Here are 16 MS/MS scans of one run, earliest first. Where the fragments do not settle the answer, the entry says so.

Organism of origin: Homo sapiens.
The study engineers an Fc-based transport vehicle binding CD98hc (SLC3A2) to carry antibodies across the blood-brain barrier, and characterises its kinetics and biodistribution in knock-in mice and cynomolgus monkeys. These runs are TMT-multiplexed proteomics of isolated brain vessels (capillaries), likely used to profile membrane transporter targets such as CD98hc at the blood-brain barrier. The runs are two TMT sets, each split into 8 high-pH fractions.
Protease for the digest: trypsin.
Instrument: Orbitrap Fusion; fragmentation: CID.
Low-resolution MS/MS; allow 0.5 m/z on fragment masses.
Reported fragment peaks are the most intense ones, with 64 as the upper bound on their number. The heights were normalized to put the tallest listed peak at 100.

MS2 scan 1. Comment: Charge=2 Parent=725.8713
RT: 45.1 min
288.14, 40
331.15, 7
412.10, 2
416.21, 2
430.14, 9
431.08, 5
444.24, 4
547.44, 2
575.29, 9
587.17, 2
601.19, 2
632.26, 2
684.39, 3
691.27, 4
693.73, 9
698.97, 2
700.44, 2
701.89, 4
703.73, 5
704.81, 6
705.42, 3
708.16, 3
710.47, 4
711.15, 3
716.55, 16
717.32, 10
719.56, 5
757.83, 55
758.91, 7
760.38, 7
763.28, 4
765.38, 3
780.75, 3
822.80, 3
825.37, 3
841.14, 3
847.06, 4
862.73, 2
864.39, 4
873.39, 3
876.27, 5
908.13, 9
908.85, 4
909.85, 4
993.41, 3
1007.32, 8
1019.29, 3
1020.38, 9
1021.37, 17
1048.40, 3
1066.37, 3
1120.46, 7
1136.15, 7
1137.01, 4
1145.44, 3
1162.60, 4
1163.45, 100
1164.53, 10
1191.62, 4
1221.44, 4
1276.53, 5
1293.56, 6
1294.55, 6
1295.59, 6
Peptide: (tmt)-TLMGQC(cam)QDLR
Estimated confidence: near certain, 99%
Fragment matches:
y2 288.14
b1 331.15
a2 416.21
y7-H2O²⁺ or y7-NH3²⁺ 430.14
b2 444.24
b3 575.29
b4 632.26
y5 691.27
precursor-H2O²⁺ 716.55
b5 760.38
y7 876.27
y8 1007.32
a7 1020.38
b7 1048.40
y9 1120.46
b8-H2O 1145.44
b8 1163.45
b8+i 1164.53
b9 1276.53

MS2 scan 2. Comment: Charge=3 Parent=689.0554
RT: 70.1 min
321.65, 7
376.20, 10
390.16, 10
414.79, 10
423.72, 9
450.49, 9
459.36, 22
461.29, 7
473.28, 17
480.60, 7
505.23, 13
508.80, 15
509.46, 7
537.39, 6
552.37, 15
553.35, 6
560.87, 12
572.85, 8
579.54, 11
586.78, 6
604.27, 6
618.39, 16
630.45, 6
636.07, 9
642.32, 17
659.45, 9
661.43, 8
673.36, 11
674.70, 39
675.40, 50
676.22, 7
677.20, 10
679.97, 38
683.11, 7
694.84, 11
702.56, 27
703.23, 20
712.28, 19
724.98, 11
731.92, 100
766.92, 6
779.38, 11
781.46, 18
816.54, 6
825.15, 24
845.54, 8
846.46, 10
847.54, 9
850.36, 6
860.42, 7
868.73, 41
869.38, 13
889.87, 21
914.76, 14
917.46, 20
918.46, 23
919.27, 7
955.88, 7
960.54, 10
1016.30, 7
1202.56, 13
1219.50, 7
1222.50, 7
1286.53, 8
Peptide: (tmt)-FLNVQELAAAHHEK(tmt)
Estimated confidence: very likely, 90%
Fragment matches:
y3²⁺ 321.65
y1 376.20
y4²⁺ 390.16
y6²⁺ 461.29
y2 505.23
b7²⁺ 537.39
b8²⁺ 572.85
b3 604.27
y3 642.32
a4 675.40
precursor-H2O³⁺ 683.11
b4 or b11-H2O²⁺ 703.23
b11²⁺ 712.28
y4 779.38
y5 850.36
b6 960.54
b10 1286.53

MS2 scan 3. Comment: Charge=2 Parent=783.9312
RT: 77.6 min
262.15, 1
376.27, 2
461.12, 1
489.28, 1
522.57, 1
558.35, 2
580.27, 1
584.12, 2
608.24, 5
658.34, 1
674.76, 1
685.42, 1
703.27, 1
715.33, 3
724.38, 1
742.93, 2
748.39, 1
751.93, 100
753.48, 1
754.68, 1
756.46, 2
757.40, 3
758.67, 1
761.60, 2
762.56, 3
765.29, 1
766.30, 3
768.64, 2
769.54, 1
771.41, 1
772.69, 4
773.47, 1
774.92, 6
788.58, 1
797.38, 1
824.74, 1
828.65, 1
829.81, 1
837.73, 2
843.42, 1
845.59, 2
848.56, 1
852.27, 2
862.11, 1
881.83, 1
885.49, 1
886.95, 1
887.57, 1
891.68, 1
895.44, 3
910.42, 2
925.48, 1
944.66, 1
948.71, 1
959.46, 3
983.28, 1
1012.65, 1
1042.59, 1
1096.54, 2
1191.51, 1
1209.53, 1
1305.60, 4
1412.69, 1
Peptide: (tmt)-SGSFPM(ox)PELK(tmt)
Estimated confidence: very likely, 90%
Fragment matches:
b4 608.24
y4 715.33
precursor-H2O²⁺ 774.92
y6 959.46

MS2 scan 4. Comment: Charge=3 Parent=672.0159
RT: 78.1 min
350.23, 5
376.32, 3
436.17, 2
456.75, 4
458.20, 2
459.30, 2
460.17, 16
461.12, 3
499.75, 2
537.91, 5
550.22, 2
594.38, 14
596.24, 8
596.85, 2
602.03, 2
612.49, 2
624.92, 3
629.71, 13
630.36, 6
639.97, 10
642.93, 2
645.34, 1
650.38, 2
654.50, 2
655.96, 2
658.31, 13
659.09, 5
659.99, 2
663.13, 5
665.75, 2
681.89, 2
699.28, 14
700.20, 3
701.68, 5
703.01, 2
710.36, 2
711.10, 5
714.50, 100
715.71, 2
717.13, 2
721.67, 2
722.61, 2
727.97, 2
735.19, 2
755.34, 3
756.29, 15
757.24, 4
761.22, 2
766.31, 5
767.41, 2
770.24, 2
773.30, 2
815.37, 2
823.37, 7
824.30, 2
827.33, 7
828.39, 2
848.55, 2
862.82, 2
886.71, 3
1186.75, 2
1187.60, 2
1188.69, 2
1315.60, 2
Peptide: (tmt)-GPPGPMGPPGLAGPPGESGR
Estimated confidence: very likely, 90%
Fragment matches:
y7²⁺ 350.23
b10²⁺ 537.91
b11²⁺ 594.38
y13²⁺ 596.24
y14²⁺ 624.92
b12²⁺ 629.71
b13²⁺ 658.31
y7 699.28
y7+i 700.20
b15²⁺ 755.34
y8 756.29
y8+i 757.24
b6 766.31
b7 823.37
b7+i 824.30
y9 827.33
y9+i 828.39
b11 1187.60
b11+i 1188.69
b13 1315.60

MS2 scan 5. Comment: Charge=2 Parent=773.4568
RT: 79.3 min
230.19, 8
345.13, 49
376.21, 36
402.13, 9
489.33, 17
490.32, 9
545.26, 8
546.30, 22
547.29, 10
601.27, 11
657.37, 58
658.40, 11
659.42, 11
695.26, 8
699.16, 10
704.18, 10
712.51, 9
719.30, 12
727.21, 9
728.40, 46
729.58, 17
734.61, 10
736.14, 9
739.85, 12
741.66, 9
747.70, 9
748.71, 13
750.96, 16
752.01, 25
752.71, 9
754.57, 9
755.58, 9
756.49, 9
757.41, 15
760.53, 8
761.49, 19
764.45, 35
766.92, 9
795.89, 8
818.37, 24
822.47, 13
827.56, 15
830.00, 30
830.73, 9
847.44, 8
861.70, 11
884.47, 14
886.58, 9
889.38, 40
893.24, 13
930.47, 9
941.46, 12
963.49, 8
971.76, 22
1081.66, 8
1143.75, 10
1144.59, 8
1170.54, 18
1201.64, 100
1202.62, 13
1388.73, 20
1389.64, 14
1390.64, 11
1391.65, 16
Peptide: (tmt)-DPYGGVAPALK(tmt)
Estimated confidence: near certain, 99%
Fragment matches:
b1 345.13
y1 376.21
y2 489.33
y10²⁺ 601.27
y4 657.37
y4+i 658.40
b5 719.30
y5 728.40
y5+i 729.58
precursor-H2O²⁺ 764.45
b6 818.37
y6 827.56
y7 884.47
b7 889.38
y8 941.46
b10 1170.54
y10 1201.64
y10+i 1202.62

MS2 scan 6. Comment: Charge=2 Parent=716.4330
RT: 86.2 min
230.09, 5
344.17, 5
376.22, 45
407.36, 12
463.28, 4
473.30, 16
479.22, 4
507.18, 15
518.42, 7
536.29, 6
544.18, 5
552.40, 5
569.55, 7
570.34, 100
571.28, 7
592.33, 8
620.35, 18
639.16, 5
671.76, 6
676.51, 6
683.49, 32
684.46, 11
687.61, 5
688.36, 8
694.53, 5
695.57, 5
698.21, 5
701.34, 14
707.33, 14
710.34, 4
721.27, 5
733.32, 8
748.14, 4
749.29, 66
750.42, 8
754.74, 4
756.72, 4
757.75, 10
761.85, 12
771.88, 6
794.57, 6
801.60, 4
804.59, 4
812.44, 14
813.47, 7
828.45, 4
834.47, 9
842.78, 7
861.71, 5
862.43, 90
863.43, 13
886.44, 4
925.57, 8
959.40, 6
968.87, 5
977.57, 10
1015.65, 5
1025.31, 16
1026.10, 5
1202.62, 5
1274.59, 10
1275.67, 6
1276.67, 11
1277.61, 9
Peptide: (tmt)-GGYIELPPK(tmt)
Estimated confidence: near certain, 99%
Fragment matches:
b2 344.17
y1 376.22
y6²⁺ 463.28
y2 473.30
a3 479.22
b3 507.18
y3-H2O 552.40
y3 570.34
y3+i 571.28
a4 592.33
b4 620.35
y4 683.49
y4+i 684.46
precursor-H2O²⁺ 707.33
b5 749.29
b5+i 750.42
y5 812.44
y5+i 813.47
a6 834.47
b6 862.43
b6+i 863.43
y6 925.57
b7 959.40

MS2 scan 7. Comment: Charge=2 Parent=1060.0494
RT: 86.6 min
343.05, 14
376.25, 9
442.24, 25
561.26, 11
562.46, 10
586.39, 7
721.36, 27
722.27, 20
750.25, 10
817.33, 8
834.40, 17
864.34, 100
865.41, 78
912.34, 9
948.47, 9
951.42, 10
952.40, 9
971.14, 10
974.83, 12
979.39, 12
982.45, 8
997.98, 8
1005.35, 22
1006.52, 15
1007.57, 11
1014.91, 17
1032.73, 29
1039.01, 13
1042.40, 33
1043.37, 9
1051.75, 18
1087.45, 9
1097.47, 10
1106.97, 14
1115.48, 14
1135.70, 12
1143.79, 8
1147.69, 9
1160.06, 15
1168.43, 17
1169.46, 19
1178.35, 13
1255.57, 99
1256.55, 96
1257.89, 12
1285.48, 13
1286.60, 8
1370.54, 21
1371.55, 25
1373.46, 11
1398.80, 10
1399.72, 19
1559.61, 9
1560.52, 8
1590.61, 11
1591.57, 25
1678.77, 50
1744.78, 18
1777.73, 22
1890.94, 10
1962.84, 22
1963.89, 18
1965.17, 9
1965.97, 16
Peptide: (tmt)-LVSGYDSYGNIC(cam)GQK(tmt)
Estimated confidence: near certain, 99%
Fragment matches:
b1 343.05
y1 376.25
b2 442.24
y3 561.26
b4 586.39
y4 or a5 721.36
y5-NH3 817.33
y5 834.40
b6 864.34
y6 948.47
b7 951.42
y7 1005.35
y7+i 1006.52
y8 1168.43
y9 1255.57
y9+i 1256.55
b10 1285.48
b10+i 1286.60
y10 1370.54
y12 1590.61

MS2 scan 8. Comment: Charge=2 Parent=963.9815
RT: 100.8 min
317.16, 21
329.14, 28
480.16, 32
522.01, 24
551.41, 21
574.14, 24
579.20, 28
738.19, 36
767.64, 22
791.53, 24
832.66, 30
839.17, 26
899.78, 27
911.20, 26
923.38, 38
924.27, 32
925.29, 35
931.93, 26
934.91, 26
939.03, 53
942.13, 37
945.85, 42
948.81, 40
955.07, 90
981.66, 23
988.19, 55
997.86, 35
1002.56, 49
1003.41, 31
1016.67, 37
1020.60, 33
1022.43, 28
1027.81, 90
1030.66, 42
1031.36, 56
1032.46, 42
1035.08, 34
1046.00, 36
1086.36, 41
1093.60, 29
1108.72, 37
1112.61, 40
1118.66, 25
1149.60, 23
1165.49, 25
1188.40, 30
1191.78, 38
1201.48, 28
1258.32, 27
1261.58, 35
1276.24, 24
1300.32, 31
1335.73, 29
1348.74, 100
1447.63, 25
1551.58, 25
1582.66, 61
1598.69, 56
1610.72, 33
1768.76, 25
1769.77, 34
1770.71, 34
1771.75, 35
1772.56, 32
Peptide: (tmt)-SYVSSGEMMVGGLAPGR
Estimated confidence: near certain, 99%
Fragment matches:
b1 317.16
y3 329.14
b2 480.16
a3 551.41
b3 579.20
precursor-H2O²⁺ 955.07
y10 988.19
b9 1201.48
y13 1261.58
y14 1348.74
y15 1447.63
b14 1598.69
y16 1610.72

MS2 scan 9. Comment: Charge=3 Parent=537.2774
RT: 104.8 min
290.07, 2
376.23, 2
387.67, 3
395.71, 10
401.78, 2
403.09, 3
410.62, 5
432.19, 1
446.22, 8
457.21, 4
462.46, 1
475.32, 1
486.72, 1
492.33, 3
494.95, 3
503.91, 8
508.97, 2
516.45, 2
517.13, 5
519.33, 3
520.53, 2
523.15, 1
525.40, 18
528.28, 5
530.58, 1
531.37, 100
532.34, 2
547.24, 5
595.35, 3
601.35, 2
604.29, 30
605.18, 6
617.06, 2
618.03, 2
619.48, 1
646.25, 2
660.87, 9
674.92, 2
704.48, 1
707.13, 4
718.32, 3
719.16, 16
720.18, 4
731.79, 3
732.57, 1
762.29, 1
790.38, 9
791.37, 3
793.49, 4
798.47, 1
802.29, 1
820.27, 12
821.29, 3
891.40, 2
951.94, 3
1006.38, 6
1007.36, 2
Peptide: (tmt)-NIFWTDSNLDR
Estimated confidence: near certain, 99%
Fragment matches:
y2 290.07
b4²⁺ 395.71
y3 403.09
y7²⁺ 410.62
b5²⁺ 446.22
b2 457.21
y4 517.13
precursor-H2O³⁺ 531.37
b7²⁺ 547.24
b8-H2O²⁺ 595.35
b3 or y5 604.29
b9²⁺ 660.87
b10²⁺ 718.32
y6 719.16
y6+i 720.18
b4 790.38
b4+i 791.37
y7 820.27
y7+i 821.29
b5 891.40

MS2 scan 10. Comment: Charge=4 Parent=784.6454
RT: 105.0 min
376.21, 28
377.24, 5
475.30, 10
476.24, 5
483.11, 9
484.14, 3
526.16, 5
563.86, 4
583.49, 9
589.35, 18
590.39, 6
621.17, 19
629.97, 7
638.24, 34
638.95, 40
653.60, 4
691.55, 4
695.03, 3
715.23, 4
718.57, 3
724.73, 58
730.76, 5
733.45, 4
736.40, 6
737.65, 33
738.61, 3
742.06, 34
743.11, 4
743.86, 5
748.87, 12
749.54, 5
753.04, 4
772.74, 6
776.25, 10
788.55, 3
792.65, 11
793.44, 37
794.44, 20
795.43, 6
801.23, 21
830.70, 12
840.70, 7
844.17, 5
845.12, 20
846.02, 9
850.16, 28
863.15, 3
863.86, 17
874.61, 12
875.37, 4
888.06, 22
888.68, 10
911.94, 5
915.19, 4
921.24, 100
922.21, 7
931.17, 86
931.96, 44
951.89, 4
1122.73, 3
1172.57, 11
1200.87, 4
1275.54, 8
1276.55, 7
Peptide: (tmt)-LMYEHNLQRTAC(cam)NMTYGSFGGVK(tmt)
Estimated confidence: very likely, 90%
Fragment matches:
y1 376.21
y1+i 377.24
y2 475.30
y4 589.35
y4+i 590.39
y10²⁺ 638.24
y5 736.40
b21³⁺ or y21³⁺ 888.06
b13²⁺ 931.17
y10 1275.54
y10+i 1276.55

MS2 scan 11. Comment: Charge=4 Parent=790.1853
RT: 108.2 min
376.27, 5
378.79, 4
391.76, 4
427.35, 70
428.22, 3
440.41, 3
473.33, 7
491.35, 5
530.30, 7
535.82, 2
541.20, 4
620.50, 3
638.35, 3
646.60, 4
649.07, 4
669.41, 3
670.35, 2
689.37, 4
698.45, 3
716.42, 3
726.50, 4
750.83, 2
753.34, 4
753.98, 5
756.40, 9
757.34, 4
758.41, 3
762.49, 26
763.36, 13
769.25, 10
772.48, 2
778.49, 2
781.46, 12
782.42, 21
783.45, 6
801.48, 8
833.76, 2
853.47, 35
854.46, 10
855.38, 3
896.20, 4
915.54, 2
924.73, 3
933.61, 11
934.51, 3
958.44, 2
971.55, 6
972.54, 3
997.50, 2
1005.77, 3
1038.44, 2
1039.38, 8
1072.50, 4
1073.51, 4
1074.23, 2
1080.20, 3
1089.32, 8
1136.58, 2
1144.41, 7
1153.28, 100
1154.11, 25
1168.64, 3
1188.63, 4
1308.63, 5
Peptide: (tmt)-APASLLPPAPEHSPPSSPLTQPPEGPK(tmt)
Estimated confidence: very likely, 90%
Fragment matches:
y1 376.27
y6²⁺ 427.35
y2 473.33
y3 530.30
b5 669.41
y5 756.40
y5+i 757.34
b6 or y13²⁺ 782.42
y6 853.47
y6+i 854.46
b17²⁺ 933.61
b21²⁺ 1153.28
y21²⁺ 1188.63

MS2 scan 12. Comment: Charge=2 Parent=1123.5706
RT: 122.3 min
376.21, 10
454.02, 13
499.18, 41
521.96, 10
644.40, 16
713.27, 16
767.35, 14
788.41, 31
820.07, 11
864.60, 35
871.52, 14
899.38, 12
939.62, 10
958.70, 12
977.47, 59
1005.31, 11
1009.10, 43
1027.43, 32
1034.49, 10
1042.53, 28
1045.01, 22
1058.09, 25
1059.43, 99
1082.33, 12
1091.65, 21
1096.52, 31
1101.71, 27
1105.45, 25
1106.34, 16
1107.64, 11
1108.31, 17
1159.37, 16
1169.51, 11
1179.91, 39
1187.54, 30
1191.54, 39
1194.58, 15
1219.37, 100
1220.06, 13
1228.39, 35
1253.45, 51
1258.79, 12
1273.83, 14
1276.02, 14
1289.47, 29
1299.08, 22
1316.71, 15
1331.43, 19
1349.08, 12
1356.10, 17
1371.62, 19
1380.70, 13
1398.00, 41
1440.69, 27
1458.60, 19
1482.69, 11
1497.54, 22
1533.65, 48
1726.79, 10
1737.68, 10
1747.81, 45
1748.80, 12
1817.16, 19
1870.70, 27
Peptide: (tmt)-GPDTLWQC(cam)PSSPWEK(tmt)
Estimated confidence: near certain, 99%
Fragment matches:
y1 376.21
b3 499.18
b5 713.27
y10²⁺ 767.35
y4 788.41
b6 899.38
b7 1027.43
y7-NH3 1042.53
y7 1059.43
b8-H2O 1169.51
b8 1187.54
y8 1219.37
b10 1371.62
b11-H2O 1440.69
b11 1458.60
y10 1533.65
y12 1747.81
y12+i 1748.80
b14 1870.70

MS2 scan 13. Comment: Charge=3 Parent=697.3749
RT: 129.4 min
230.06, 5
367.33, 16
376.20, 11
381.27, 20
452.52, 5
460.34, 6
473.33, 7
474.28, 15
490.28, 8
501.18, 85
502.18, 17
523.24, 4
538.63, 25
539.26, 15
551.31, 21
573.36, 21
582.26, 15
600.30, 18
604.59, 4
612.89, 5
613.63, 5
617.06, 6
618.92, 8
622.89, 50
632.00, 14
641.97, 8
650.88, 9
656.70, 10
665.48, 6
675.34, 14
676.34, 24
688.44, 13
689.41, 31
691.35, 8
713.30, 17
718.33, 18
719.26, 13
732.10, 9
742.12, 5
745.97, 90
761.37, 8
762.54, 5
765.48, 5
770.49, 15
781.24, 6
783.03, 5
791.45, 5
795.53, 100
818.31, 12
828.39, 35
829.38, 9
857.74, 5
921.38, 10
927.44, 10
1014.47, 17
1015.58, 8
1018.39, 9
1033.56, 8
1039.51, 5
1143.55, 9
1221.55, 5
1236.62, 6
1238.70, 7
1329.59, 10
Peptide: (tmt)-ALHPLWESVDLVPGGDR
Estimated confidence: very likely, 90%
Fragment matches:
b5²⁺ 381.27
b6²⁺ 474.28
y5 501.18
y5+i 502.18
a3 523.24
b7²⁺ 538.63
b3 551.31
b8-H2O²⁺ 573.36
b8²⁺ or y6-H2O 582.26
y6 600.30
b9-H2O²⁺ 622.89
b9²⁺ 632.00
y12²⁺ 665.48
b10²⁺ 689.41
precursor-H2O³⁺ 691.35
y7 713.30
b11²⁺ 745.97
y14²⁺ 770.49
b12²⁺ 795.53
y8 828.39
y8+i 829.38
y9 927.44
y10 1014.47
y10+i 1015.58
y11 1143.55
y12 1329.59

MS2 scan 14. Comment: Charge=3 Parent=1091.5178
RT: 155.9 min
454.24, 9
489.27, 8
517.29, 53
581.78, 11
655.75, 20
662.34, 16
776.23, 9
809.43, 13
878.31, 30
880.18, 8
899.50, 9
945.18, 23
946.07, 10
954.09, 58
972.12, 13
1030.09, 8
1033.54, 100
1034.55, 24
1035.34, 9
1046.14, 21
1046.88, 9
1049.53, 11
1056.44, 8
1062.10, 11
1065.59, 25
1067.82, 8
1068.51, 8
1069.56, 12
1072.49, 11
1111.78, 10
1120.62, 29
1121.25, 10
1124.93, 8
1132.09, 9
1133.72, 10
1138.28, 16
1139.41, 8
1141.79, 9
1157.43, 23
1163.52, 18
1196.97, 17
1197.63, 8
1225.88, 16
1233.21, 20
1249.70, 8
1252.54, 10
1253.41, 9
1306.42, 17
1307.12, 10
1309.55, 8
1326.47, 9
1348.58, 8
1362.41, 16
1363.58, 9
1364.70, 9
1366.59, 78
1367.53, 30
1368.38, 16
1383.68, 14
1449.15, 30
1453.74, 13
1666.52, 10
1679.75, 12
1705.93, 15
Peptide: (tmt)-NM(ox)NC(cam)IEMGGNPLENSGFEPGAFDGLK(tmt)
Estimated confidence: likely, 75%
Other contenders: (tmt)-NMNC(cam)IEM(ox)GGNPLENSGFEPGAFDGLK(tmt) (long shot, 15%)
Too few site-determining ions to place the modification firmly.
Fragment matches, assuming the first:
y2 489.27
y8²⁺ 517.29
y9²⁺ 581.78
b5 878.31
y16²⁺ or b15²⁺ 954.09
y8 1033.54
y8+i 1034.55
b17-H2O²⁺ 1046.88
b17²⁺ 1056.44
y19²⁺ 1068.51
b18²⁺ 1120.62
y20²⁺ 1133.72
b7 1138.28
b7+i 1139.41
b20²⁺ 1197.63
b21²⁺ 1233.21
b9 1252.54
b9+i 1253.41
b22²⁺ 1306.42
y10 1309.55
b10-H2O or y11-H2O 1348.58
y11 or b10 1366.59
b24-H2O²⁺ 1383.68
b25²⁺ 1449.15
y12 1453.74

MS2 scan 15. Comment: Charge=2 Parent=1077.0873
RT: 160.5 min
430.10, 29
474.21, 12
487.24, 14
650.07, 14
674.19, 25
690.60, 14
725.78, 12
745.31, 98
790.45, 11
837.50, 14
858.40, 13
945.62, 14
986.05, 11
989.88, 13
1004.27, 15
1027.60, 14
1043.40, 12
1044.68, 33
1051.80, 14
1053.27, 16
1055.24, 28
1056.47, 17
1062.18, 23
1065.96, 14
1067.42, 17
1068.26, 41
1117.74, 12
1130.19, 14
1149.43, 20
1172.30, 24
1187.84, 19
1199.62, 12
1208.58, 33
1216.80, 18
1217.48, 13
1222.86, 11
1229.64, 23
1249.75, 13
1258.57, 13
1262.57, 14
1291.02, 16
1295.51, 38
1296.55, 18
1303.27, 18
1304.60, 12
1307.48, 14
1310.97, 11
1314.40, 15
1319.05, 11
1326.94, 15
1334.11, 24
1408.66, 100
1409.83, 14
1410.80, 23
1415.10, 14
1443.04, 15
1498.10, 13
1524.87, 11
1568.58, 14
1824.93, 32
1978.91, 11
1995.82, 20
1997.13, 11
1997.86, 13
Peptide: (tmt)-VTSLDLSGNSLYSGLLER
Estimated confidence: very likely, 90%
Fragment matches:
b2 430.10
y6 674.19
b5 745.31
y7 837.50
b6 858.40
b7 945.62
precursor-H2O²⁺ 1068.26
y11 1208.58
y12 1295.51
y12+i 1296.55
y13 1408.66
y13+i 1409.83
y17 1824.93
b17 1978.91

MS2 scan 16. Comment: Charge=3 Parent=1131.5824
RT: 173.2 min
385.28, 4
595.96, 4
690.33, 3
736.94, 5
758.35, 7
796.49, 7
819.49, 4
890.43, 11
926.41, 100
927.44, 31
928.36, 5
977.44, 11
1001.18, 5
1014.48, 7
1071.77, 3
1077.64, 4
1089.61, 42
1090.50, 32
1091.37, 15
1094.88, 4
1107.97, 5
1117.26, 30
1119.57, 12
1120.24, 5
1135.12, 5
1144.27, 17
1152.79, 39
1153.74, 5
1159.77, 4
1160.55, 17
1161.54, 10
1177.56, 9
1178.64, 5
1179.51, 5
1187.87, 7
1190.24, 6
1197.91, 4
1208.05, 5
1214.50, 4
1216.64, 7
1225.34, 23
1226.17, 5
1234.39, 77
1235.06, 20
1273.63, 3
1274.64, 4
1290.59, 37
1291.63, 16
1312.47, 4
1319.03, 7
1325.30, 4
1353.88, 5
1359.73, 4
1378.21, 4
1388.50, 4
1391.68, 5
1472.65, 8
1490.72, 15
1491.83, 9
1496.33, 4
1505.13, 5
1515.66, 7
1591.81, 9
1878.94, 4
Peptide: (tmt)-ASNGMEASITVTVTGTQGANLAYPAGSTQPIR
Estimated confidence: near certain, 99%
Fragment matches:
y3 385.28
b5 690.33
y7 758.35
b6 819.49
b7 890.43
y9 926.41
y9+i 927.44
b8 977.44
y10 1089.61
b21²⁺ 1117.26
b22²⁺ 1152.79
y11 1160.55
y11+i 1161.54
b23-H2O²⁺ 1225.34
b23²⁺ 1234.39
b11 1290.59
b11+i 1291.63
b12 1391.68
b13-H2O 1472.65
b13 1490.72
b13+i 1491.83
y15 1515.66
b14 1591.81